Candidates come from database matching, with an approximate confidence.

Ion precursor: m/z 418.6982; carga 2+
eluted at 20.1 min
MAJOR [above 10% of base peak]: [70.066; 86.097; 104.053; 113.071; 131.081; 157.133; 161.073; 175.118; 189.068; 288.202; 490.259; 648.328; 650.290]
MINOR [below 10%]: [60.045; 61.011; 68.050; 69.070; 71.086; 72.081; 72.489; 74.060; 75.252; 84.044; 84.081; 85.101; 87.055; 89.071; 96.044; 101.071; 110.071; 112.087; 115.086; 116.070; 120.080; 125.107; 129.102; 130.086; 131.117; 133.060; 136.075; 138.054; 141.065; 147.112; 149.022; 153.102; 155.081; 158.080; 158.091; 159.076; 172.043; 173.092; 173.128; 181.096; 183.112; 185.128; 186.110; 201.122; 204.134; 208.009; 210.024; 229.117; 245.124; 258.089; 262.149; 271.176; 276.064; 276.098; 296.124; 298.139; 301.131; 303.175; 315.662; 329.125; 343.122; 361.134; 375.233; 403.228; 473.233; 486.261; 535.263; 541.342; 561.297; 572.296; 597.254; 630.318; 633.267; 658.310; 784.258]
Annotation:
175.118	y1 +R
288.202	y2 +L
403.228	y3 +D
490.259	y4 +S
561.297	y5 +A
648.328	y6 +S
189.068	b2 +GM
276.098	b3 +S
158.091	y1-NH3
271.176	y2-NH3
473.233	y4-NH3
630.318	y6-H2O
315.662	y6-H2O^2+
258.089	b3-H2O
329.125	b4-H2O
161.073	a2
131.081	internal SA-CO
141.065	internal SA-H2O
159.076	internal SA
201.122	internal DL-CO
229.117	internal DL
361.134	internal SASD
60.045	imm S
86.097	imm L/I
104.053	imm M
112.087	imm R-NH3
Peptide candidates:
#1 GMSASDLR (0.99)
Modifications: none
Elemental formula: C32H57N11O13S
Precursor mass error: -4.7 ppm
Intensity explained: 51%
Observed mass: 835.382 Da
Stretches of unproven order: G1-M2

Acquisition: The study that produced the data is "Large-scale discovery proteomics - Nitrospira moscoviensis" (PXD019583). The material is from Nitrospira moscoviensis. Conditions of this sample: run type: fraction series; strain: M-1; genome: NZ_CP011801.1; material: cells; medium: NOB mineral salts medium with nitrite; setting: membrane bioreactor, steady state; extract: soluble protein fraction, high pH reversed-phase fractionated; fraction: high pH fraction 2. Peptides were produced with trypsin as the protease. Source instrument: Q Exactive.